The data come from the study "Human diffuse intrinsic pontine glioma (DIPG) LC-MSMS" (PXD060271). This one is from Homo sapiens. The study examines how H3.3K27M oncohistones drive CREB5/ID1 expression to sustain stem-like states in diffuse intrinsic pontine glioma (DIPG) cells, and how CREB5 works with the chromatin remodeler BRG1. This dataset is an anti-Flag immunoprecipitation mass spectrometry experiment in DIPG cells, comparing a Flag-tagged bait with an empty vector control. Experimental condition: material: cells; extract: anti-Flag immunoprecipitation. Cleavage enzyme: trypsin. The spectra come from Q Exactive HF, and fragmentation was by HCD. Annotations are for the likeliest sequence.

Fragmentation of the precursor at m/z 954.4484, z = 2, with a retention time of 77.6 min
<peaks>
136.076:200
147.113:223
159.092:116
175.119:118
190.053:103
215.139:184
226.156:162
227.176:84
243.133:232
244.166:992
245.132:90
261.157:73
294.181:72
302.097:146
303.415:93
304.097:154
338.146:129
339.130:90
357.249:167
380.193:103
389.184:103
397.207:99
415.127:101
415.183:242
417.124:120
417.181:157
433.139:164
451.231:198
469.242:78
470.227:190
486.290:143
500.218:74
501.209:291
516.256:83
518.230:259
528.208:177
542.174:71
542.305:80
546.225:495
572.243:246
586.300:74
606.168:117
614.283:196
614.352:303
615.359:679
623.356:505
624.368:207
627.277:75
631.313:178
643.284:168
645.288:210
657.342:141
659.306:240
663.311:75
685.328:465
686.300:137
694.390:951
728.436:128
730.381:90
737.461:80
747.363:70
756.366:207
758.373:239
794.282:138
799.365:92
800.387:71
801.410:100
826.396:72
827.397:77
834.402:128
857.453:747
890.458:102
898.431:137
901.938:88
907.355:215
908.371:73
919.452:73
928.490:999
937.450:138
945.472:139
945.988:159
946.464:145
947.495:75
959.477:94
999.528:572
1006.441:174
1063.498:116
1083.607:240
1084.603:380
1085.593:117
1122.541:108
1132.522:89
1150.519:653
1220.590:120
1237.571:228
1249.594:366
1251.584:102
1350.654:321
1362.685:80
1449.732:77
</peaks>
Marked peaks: {"imm. Y": 136.076, "y1+": 147.113, "a2+": 215.139, "y2-H2O+": 226.156, "b2+": 243.133, "y2+": 244.166, "MI internal": 245.132, "EGD internal": 302.097, "GDM internal": 304.097, "AHE internal": 338.146, "y3+": 357.249, "HEL internal": 380.193, "b4+": 415.183, "GDMI internal": 417.181, "EGDM internal": 433.139, "AHEL internal": 451.231, "y4+": 486.290, "YAHE internal": 501.209, "a5+": 518.230, "b5-H2O+": 528.208, "b5+": 546.225, "y5+": 623.356, "a6+": 631.313, "b6+": 659.306, "y6+": 694.390, "a7+": 730.381, "y13++": 747.363, "b7+": 758.373, "y7+": 857.453, "y8+": 928.490, "y9+": 999.528, "y10-H2O+": 1132.522, "y10+": 1150.519, "y11+": 1249.594, "y12+": 1362.685}
Interpretation: IEGDMIVC[+47.9847]AAYAHELPK
Certainty: good, 90%
Formula: C82H130N20O28S2; Monoisotopic mass: 1906.8805 Da; Precursor mass error: +0.9 ppm; Matched intensity: 53%; Backbone bonds with an ion: 14 of 16; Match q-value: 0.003; Protein match: Large ribosomal subunit protein uL18 (RPL5, P46777); Taxon: Homo sapiens; Order not shown by the fragments: I1-E2, G3-D4